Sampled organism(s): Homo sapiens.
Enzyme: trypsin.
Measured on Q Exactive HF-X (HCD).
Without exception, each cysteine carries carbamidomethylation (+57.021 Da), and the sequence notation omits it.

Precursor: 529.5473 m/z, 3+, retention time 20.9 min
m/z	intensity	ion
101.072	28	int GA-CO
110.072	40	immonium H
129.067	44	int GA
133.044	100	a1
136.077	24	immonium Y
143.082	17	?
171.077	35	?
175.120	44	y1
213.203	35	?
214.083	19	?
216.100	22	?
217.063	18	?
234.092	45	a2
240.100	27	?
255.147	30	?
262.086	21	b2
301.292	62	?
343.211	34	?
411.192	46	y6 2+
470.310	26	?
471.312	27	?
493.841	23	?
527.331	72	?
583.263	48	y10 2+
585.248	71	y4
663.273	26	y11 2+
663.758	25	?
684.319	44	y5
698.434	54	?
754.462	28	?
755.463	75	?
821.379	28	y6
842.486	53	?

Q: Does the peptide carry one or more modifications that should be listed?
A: No modification to report.

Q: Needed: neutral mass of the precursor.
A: With 1.00728 as the proton mass, (m/z − 1.00728) × 3 = 1585.620 Da.

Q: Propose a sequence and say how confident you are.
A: CTCSEGAHVSCYR
Probability: 99%

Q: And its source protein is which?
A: Chordin-like protein 2 (CHRDL2, Q6WN34), residues 61 to 73.

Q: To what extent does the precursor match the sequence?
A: m/z (calc) = 529.5430; error = +8.1 ppm.

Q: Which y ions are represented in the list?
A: y1, y4, y5, y6, y10 and y11.